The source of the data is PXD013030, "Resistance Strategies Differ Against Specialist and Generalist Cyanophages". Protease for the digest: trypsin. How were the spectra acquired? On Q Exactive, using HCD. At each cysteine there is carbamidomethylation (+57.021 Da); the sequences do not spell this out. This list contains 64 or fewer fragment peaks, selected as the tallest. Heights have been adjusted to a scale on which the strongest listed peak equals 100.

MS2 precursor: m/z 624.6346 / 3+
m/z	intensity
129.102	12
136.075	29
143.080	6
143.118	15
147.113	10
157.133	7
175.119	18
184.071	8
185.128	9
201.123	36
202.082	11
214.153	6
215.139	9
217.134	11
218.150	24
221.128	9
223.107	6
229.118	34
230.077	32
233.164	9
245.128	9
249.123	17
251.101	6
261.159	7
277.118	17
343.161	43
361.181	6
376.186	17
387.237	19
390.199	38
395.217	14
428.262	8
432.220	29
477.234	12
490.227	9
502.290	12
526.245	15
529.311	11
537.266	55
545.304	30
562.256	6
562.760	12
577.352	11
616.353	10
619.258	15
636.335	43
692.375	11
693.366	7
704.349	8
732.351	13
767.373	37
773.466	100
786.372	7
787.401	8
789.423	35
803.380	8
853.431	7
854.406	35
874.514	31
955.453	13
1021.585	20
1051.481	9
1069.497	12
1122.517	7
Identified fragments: y1 +K (147.113), y2 +A (218.150), y4 +GD (390.199), y5 +F (537.266), y6 +V (636.335), y7 +M (767.373), y8 +S (854.406), y9 +T (955.453), y10 +N (1069.497), b2 +ND (230.077), b3 +L (343.161), b4 +F (490.227), b6 +EL (732.351), y1-H2O (129.102), y2-NH3 (201.123), y10-H2O (1051.481), y10-H2O^2+ (526.245), y11-H2O (1122.517), y11-NH3^2+ (562.256), b7-NH3 (786.372), a2 (202.082), int LA-CO (157.133), int LA (185.128), int LF-CO (233.164), int FE-CO (249.123), int LF (261.159), int FE (277.118)
Peptide call: NDLFELANTSMVFGDAK (prob. 0.99)
Modified residues: none
Bonds covered: 13 of 16
Observed mass: 1870.882 Da
Probably mixed in: DLFTPVFAIAR, charge 2, m/z 625.35; its peaks: y1 (175.119), b2 (229.118), b3 (376.186), b4 (477.234), y7 (773.466), y8 (874.514), y9 (1021.585)